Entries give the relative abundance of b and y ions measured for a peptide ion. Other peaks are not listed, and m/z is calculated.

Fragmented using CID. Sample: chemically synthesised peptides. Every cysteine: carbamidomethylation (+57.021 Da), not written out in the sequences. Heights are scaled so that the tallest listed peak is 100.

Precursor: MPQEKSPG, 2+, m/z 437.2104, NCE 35
BEGIN PEAKS
• 173.092;16 = y2
• 229.101;4 = b2
• 260.124;6 = y3
• 323.164;9 = y6²⁺
• 357.159;4 = b3
• 371.690;100 = y7²⁺
• 388.219;4 = y4
• 399.694;7 = b7²⁺
• 486.202;4 = b4
• 517.262;7 = y5
• 614.297;11 = b5
• 645.320;12 = y6
• 701.329;13 = b6
• 742.373;20 = y7
END PEAKS

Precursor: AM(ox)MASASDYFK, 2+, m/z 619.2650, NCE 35
BEGIN PEAKS
• 219.080;18 = b2
• 294.181;5 = y2
• 350.120;21 = b3
• 409.190;2 = y7²⁺
• 421.157;20 = b4
• 444.709;2 = y8²⁺
• 457.245;6 = y3
• 508.189;8 = b5
• 510.229;3 = y9²⁺
• 572.271;9 = y4
• 579.227;9 = b6
• 583.746;14 = y10²⁺
• 659.304;23 = y5
• 666.259;2 = b7
• 730.341;29 = y6
• 781.286;4 = b8
• 817.373;78 = y7
• 888.410;53 = y8
• 944.349;4 = b9
• 1019.450;100 = y9
• 1091.417;6 = b10
END PEAKS

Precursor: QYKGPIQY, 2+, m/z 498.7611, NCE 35
BEGIN PEAKS
• 182.081;60 = y1
• 239.126;20 = b4²⁺
• 292.129;20 = b2
• 310.140;47 = y2
• 408.224;100 = b7²⁺
• 434.732;13 = y7²⁺
• 477.246;73 = b4
• 687.382;33 = b6
• 705.393;73 = y6
• 815.441;40 = b7
END PEAKS

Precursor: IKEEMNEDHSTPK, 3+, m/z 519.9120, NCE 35
BEGIN PEAKS
• 242.186;12 = b2
• 244.166;8 = y2
• 285.156;8 = y5²⁺
• 342.669;8 = y6²⁺
• 345.213;3 = y3
• 371.229;5 = b3
• 432.245;5 = y4
• 464.212;5 = y8²⁺
• 495.216;2 = b8²⁺
• 500.271;2 = b4
• 529.732;10 = y9²⁺
• 563.745;3 = b9²⁺
• 569.304;6 = y5
• 594.253;9 = y10²⁺
• 607.261;2 = b10²⁺
• 631.312;6 = b5
• 657.785;7 = b11²⁺
• 658.775;100 = y11²⁺
• 684.331;9 = y6
• 706.312;4 = b12²⁺
• 722.822;37 = y12²⁺
• 813.374;3 = y7
• 874.398;3 = b7
• 927.417;4 = y8
• 989.424;4 = b8
• 1058.457;2 = y9
END PEAKS

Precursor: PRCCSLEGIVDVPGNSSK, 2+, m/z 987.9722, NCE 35
BEGIN PEAKS
• 321.177;2 = y3
• 435.220;2 = y4
• 492.241;5 = y5
• 574.222;1 = b4
• 586.781;1 = b10²⁺
• 589.294;76 = y6
• 601.307;1 = y12²⁺
• 644.295;2 = b11²⁺
• 657.849;2 = y13²⁺
• 661.254;3 = b5
• 688.362;56 = y7
• 701.365;2 = y14²⁺
• 742.355;3 = b13²⁺
• 770.866;3 = b14²⁺
• 774.339;5 = b6
• 781.380;2 = y15²⁺
• 803.389;13 = y8
• 827.887;2 = b15²⁺
• 861.395;1 = y16²⁺
• 871.403;2 = b16²⁺
• 902.458;17 = y9
• 903.381;25 = b7
• 914.919;7 = b17²⁺
• 939.446;2 = y17²⁺
• 960.403;8 = b8
• 1015.542;1 = y10
• 1072.563;11 = y11
• 1073.487;24 = b9
• 1172.555;22 = b10
• 1201.606;4 = y12
• 1287.582;100 = b11
• 1314.690;2 = y13
• 1386.650;82 = b12
• 1401.722;2 = y14
• 1654.768;2 = b15
• 1721.783;1 = y16
END PEAKS

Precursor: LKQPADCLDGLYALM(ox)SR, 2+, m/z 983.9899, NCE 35
BEGIN PEAKS
• 370.245;35 = b3
• 409.186;8 = y3
• 522.270;12 = y4
• 538.335;2 = b5
• 593.308;20 = y5
• 653.362;25 = b6
• 756.371;31 = y6
• 799.371;35 = y14²⁺
• 813.392;4 = b7
• 863.400;33 = y15²⁺
• 869.455;8 = y7
• 926.476;100 = y8
• 927.448;57 = y16²⁺
• 1041.503;80 = y9
• 1154.587;10 = y10
• 1211.609;12 = b11
• 1314.618;51 = y11
• 1374.672;8 = b12
• 1429.645;14 = y12
• 1445.709;6 = b13
• 1500.682;4 = y13
• 1558.793;6 = b14
• 1597.735;98 = y14
• 1725.793;2 = y15
END PEAKS

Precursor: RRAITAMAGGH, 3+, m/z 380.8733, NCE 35
BEGIN PEAKS
• 156.077;15 = y1
• 157.108;2 = b2²⁺
• 213.098;2 = y2
• 270.120;2 = y3
• 299.693;1 = b5²⁺
• 335.211;1 = b6²⁺
• 341.157;4 = y4
• 400.732;3 = b7²⁺
• 436.250;5 = b8²⁺
• 464.761;16 = b9²⁺
• 472.197;4 = y5
• 492.756;2 = y10²⁺
• 493.272;100 = b10²⁺
• 543.234;2 = y6
END PEAKS

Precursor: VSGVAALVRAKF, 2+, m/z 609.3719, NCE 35
BEGIN PEAKS
• 187.108;3 = b2
• 244.129;15 = b3
• 294.181;6 = y2
• 343.198;13 = b4
• 365.218;6 = y3
• 367.240;2 = y6²⁺
• 402.758;2 = y7²⁺
• 414.235;13 = b5
• 427.266;2 = b9²⁺
• 438.277;10 = y8²⁺
• 462.785;2 = b10²⁺
• 485.272;13 = b6
• 487.811;6 = y9²⁺
• 516.322;30 = y10²⁺
• 521.319;32 = y4
• 526.832;31 = b11²⁺
• 559.838;43 = y11²⁺
• 598.356;20 = b7
• 620.388;48 = y5
• 697.424;10 = b8
• 733.472;52 = y6
• 804.509;64 = y7
• 853.525;23 = b9
• 875.546;100 = y8
• 924.562;30 = b10
• 974.615;3 = y9
• 1031.636;9 = y10
• 1052.657;4 = b11
• 1118.668;2 = y11
END PEAKS